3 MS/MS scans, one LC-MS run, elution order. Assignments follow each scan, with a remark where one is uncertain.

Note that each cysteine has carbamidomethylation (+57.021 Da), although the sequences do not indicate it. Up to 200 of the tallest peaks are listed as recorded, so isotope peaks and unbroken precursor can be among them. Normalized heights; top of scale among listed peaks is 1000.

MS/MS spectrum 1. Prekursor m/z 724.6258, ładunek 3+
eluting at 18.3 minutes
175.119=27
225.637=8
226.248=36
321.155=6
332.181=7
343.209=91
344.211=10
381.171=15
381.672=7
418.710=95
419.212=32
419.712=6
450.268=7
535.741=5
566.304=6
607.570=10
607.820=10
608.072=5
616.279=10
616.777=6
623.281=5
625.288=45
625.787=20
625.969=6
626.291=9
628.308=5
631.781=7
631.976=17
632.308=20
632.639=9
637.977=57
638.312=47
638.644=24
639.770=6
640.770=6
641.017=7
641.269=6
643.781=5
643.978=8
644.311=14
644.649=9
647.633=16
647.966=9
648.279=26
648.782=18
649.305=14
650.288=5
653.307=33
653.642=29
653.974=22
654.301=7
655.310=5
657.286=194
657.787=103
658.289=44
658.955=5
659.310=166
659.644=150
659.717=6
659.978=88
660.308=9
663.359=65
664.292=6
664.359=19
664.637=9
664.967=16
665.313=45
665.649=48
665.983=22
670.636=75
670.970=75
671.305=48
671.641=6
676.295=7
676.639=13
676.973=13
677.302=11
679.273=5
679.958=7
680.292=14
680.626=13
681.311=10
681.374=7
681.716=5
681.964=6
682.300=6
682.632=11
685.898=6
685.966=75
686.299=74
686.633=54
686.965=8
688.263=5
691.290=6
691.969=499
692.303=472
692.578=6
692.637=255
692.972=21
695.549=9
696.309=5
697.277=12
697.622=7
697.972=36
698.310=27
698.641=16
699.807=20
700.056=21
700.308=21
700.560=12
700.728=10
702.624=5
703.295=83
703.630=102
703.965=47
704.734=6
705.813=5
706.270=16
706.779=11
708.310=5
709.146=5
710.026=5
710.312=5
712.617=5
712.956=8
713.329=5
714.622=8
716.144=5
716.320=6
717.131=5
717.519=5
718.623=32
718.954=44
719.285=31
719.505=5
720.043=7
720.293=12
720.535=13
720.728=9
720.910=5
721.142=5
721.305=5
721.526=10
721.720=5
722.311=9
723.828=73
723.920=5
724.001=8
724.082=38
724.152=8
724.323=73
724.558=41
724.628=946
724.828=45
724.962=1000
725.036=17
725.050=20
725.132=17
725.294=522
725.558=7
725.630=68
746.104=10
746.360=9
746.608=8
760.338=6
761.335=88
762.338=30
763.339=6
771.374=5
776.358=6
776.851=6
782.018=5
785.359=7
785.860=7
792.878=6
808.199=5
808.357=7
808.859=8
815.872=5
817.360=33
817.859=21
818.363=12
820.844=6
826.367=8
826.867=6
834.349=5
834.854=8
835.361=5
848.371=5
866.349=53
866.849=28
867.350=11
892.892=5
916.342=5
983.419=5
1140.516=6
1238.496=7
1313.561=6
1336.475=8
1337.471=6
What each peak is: [(175.119, "y1 +R"), (343.209, "y3 +PA"), (761.335, "y7"), (381.171, "y7^2"), (1336.475, "y12"), (450.268, "b3 +HRR"), (225.637, "b3^2"), (418.710, "b7^2"), (535.741, "b9^2 +SM[Oxidation]"), (706.270, "b12^2 +SSS[Phospho]"), (566.304, "y6-H3PO4"), (663.359, "y7-H3PO4"), (332.181, "y7-H3PO4^2"), (1238.496, "y12-H3PO4"), (1313.561, "b12-H3PO4"), (657.286, "b12-H3PO4^2"), (705.813, "b13-H3PO4^2"), (866.349, "b16-H3PO4^2"), (691.969, "prec-H3PO4^3"), (703.295, "prec-CH4SO^3"), (718.623, "prec-H2O^3"), (724.628, "prec^3"), (344.211, "y3 13C"), (381.672, "y7^2 13C"), (419.212, "b7^2 13C"), (419.712, "b7^2 13C2"), (657.787, "b12-H3PO4^2 13C"), (658.289, "b12-H3PO4^2 13C2"), (664.359, "y7-H3PO4 13C"), (692.303, "prec-H3PO4^3 13C"), (692.637, "prec-H3PO4^3 13C2"), (692.972, "prec-H3PO4^3 13C3"), (703.630, "prec-CH4SO^3 13C"), (703.965, "prec-CH4SO^3 13C2"), (718.954, "prec-H2O^3 13C"), (719.285, "prec-H2O^3 13C2"), (724.962, "prec^3 13C"), (762.338, "y7 13C"), (763.339, "y7 13C2"), (866.849, "b16-H3PO4^2 13C"), (867.350, "b16-H3PO4^2 13C2"), (1337.471, "y12 13C")]
Possible identities:
* HRRPSSDSM[Oxidation]SSS[Phospho]PPGS[Phospho]PAR (more likely than not, 80%)
* HRRPSSDSM[Oxidation]S[Phospho]SSPPGS[Phospho]PAR (less likely, 5%)
* something unlisted (less likely, 15%)
The fragments leave the site open.

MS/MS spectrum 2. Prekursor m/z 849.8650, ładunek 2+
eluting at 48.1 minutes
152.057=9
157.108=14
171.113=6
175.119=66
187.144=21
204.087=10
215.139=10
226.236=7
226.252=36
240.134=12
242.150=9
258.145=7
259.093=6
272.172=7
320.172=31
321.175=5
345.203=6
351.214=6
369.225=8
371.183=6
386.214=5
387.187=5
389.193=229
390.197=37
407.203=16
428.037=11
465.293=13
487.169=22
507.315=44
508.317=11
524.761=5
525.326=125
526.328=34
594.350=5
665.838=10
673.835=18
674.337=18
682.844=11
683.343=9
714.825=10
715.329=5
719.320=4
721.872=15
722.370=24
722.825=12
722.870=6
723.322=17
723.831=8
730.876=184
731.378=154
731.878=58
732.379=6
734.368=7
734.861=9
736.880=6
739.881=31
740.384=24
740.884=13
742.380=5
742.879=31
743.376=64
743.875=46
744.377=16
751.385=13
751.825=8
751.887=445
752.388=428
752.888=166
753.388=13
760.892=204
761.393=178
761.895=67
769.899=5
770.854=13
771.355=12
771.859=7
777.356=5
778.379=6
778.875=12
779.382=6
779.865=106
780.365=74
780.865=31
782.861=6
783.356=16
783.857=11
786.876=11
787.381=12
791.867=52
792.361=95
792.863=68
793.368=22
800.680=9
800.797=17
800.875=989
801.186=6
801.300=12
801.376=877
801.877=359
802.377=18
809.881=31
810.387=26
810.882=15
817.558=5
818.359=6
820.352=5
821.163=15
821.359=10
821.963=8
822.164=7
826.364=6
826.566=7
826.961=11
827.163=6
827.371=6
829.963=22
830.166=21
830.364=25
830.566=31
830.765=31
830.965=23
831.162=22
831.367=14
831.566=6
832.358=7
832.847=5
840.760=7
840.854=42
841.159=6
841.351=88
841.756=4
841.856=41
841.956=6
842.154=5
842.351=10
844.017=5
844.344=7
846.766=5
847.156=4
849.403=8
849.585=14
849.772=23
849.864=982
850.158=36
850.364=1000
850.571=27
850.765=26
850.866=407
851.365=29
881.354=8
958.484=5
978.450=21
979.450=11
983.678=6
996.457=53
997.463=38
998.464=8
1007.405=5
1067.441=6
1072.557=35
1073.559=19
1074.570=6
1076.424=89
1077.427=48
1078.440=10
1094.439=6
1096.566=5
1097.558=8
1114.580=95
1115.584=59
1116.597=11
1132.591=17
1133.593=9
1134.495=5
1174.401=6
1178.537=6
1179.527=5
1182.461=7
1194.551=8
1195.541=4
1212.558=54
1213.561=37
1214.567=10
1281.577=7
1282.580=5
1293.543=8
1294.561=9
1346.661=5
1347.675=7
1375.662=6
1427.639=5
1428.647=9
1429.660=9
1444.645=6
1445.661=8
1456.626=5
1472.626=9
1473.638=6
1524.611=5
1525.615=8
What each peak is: [(175.119, "y1 +R"), (525.326, "y4 +PPR"), (1212.558, "y9"), (320.172, "b2 +RY"), (487.169, "b3 +S[Phospho]"), (844.344, "b6 +PPY"), (1007.405, "b7 +Y"), (1174.401, "b8 +S[Phospho]"), (1524.611, "b11 +PPR"), (157.108, "y1-H2O"), (507.315, "y4-H2O"), (594.350, "y5-H3PO4"), (1114.580, "y9-H3PO4"), (1194.551, "y9-H2O"), (1281.577, "y10-H3PO4"), (1444.645, "y11-H3PO4"), (722.825, "y11-H3PO4^2"), (389.193, "b3-H3PO4"), (1076.424, "b8-H3PO4"), (800.875, "prec-H3PO4^2"), (840.854, "prec-H2O^2"), (841.351, "prec-NH3^2"), (849.864, "prec^2"), (351.214, "int. PPR"), (321.175, "b2 13C"), (390.197, "b3-H3PO4 13C"), (508.317, "y4-H2O 13C"), (526.328, "y4 13C"), (723.322, "y11-H3PO4^2 13C"), (801.376, "prec-H3PO4^2 13C"), (801.877, "prec-H3PO4^2 13C2"), (802.377, "prec-H3PO4^2 13C3"), (841.856, "prec-NH3^2 13C"), (842.351, "prec-NH3^2 13C2"), (850.364, "prec^2 13C"), (850.866, "prec^2 13C2"), (851.365, "prec^2 13C3"), (1077.427, "b8-H3PO4 13C"), (1078.440, "b8-H3PO4 13C2"), (1115.584, "y9-H3PO4 13C"), (1116.597, "y9-H3PO4 13C2"), (1213.561, "y9 13C"), (1214.567, "y9 13C2"), (1282.580, "y10-H3PO4 13C"), (1525.615, "b11 13C")]
Possible identities:
* RYS[Phospho]PPYYS[Phospho]PPRR (highly likely, 90%)
Calculated monoisotopic mass: 1697.7117 Da
Intensity explained: 59%

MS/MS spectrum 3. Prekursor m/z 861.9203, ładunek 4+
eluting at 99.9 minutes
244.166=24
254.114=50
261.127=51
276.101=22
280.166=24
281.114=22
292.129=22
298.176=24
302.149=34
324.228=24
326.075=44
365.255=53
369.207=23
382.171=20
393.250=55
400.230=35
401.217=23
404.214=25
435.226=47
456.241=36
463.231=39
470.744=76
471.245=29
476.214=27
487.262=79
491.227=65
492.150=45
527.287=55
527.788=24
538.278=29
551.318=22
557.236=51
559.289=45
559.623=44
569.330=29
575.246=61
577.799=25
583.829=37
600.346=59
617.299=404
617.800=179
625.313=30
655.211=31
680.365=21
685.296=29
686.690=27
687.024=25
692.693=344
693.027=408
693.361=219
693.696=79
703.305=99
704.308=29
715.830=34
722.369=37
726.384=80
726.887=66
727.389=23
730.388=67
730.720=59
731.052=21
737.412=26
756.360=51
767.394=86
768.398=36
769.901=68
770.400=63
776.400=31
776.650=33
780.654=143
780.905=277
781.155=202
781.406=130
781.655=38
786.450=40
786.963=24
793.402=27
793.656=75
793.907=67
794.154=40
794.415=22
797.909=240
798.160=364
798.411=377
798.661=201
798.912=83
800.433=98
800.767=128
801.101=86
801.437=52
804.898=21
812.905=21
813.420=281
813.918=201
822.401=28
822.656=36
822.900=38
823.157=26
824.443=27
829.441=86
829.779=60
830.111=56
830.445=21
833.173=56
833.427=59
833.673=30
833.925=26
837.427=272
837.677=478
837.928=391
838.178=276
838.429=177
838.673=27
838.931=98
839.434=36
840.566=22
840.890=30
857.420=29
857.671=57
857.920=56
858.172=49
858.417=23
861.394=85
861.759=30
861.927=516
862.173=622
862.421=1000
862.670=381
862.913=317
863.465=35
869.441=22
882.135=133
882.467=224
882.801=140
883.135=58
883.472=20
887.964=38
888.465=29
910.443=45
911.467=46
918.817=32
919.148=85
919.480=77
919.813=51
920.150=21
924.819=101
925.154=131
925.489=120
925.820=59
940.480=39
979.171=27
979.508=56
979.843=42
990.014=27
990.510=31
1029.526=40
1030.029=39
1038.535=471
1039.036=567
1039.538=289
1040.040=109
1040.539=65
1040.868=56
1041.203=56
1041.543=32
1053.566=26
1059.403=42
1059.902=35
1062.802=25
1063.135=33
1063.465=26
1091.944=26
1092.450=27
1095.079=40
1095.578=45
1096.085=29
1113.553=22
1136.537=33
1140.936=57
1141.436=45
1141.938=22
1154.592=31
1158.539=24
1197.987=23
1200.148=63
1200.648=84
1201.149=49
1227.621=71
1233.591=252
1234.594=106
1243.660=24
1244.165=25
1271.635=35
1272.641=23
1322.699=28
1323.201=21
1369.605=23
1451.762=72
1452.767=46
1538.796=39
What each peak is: [(400.230, "y3 +PQR"), (487.262, "y4 +S"), (600.346, "y5 +L"), (737.412, "y6 +H"), (369.207, "y6^2"), (824.443, "y7 +S"), (911.467, "y8 +S"), (456.241, "y8^2"), (1154.592, "y11 +SGV"), (577.799, "y11^2"), (1451.762, "y14 +PSI"), (726.384, "y14^2"), (1538.796, "y15 +S"), (769.901, "y15^2"), (559.289, "y16^3 +H"), (887.964, "y17^2 +V"), (990.014, "y19^2 +GF"), (1038.535, "y20^2 +P"), (692.693, "y20^3"), (1095.079, "y21^2 +L"), (730.388, "y21^3"), (1200.148, "y23^2 +PL"), (800.433, "y23^3"), (1243.660, "y24^2 +S"), (829.441, "y24^3"), (1322.699, "y26^2 +GT"), (882.135, "y26^3"), (924.819, "y27^3 +Q"), (979.171, "y28^3 +Y"), (780.654, "y30^4 +PS"), (822.401, "y31^4 +S[Phospho]"), (326.075, "b3 +SAS[Phospho]"), (1369.605, "b13"), (1029.526, "y20-H2O^2"), (492.150, "b5-H2O"), (575.246, "b6-H3PO4"), (655.211, "b6-H2O"), (703.305, "b7-H3PO4"), (1158.539, "b12-H3PO4"), (1271.635, "b13-H3PO4"), (837.427, "prec-H3PO4^4"), (857.420, "prec-H2O^4"), (857.671, "prec-NH3^4"), (280.166, "int. SPL-H2O"), (298.176, "int. SPL"), (302.149, "int. PGF"), (324.228, "int. PLL"), (401.217, "int. PGFV"), (476.214, "int. PSYQ"), (538.278, "int. PGFVH"), (625.313, "int. PGFVHS"), (559.623, "y16^3 13C"), (693.027, "y20^3 13C"), (693.361, "y20^3 13C2"), (693.696, "y20^3 13C3"), (704.308, "b7-H3PO4 13C"), (726.887, "y14^2 13C"), (727.389, "y14^2 13C2"), (730.720, "y21^3 13C"), (731.052, "y21^3 13C2"), (770.400, "y15^2 13C"), (780.905, "y30^4 13C"), (781.155, "y30^4 13C2"), (781.406, "y30^4 13C3"), (800.767, "y23^3 13C"), (801.101, "y23^3 13C2"), (801.437, "y23^3 13C3"), (822.656, "y31^4 13C"), (822.900, "y31^4 13C2"), (823.157, "y31^4 13C3"), (829.779, "y24^3 13C"), (830.111, "y24^3 13C2"), (830.445, "y24^3 13C3"), (837.677, "prec-H3PO4^4 13C"), (837.928, "prec-H3PO4^4 13C2"), (838.178, "prec-H3PO4^4 13C3"), (857.920, "prec-NH3^4 13C"), (858.172, "prec-NH3^4 13C2"), (858.417, "prec-NH3^4 13C3"), (882.467, "y26^3 13C"), (882.801, "y26^3 13C2"), (883.135, "y26^3 13C3"), (888.465, "y17^2 13C"), (925.154, "y27^3 13C"), (925.489, "y27^3 13C2"), (925.820, "y27^3 13C3"), (979.508, "y28^3 13C"), (979.843, "y28^3 13C2"), (990.510, "y19^2 13C"), (1030.029, "y20-H2O^2 13C"), (1039.036, "y20^2 13C"), (1039.538, "y20^2 13C2"), (1040.040, "y20^2 13C3"), (1095.578, "y21^2 13C"), (1096.085, "y21^2 13C2"), (1200.648, "y23^2 13C"), (1201.149, "y23^2 13C2"), (1244.165, "y24^2 13C"), (1272.641, "b13-H3PO4 13C"), (1323.201, "y26^2 13C"), (1452.767, "y14 13C")]
Possible identities:
* SAS[Phospho]PSYQGTSPLLPGFVHSPSISGVSSHLSPQR (more likely than not, 65%)
* S[Phospho]ASPSYQGTSPLLPGFVHSPSISGVSSHLSPQR (less likely, 30%)
The fragments leave the site open.

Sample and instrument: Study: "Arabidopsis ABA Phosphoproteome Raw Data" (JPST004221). Sample organism: Arabidopsis thaliana. Conditions of this sample: strain: Col-0; genotype: wild type; material: shoot; treatment: abscisic acid (ABA); dose: 50 µM; time: 90 min; extract: phosphopeptide enrichment (HAMMOC). Proteins were proteolysed with trypsin. Mass spectrometer: Q Exactive. Fragmentation method: HCD.